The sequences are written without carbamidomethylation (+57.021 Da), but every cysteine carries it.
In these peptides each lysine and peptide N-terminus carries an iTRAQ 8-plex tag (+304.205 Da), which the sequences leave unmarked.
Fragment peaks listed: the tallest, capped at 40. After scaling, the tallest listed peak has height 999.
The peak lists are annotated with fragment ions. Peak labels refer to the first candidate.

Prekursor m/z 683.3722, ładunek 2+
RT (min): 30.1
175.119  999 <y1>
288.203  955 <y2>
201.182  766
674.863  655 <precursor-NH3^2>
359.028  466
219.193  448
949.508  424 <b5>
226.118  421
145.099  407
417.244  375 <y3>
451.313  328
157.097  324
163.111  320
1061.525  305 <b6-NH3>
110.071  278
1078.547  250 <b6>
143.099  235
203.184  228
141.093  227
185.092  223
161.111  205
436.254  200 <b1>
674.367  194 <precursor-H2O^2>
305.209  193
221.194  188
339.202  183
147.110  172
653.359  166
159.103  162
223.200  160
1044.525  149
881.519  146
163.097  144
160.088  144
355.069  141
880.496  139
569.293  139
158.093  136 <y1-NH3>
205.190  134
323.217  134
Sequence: MLREDELR, probability 0.95
Elemental formula: C50[13C]7H100N17[15N]O18S
Error: -6.6 ppm
Bond coverage: 4 of 7
Measured neutral mass: 1364.730 Da

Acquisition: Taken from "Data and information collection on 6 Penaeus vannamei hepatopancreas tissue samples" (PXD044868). Species sampled: Penaeus vannamei. Experimental condition: material: hepatopancreas; treatment: white spot syndrome virus infection; time: 12 h post infection. Digest: trypsin. The instrument was Q Exactive HF.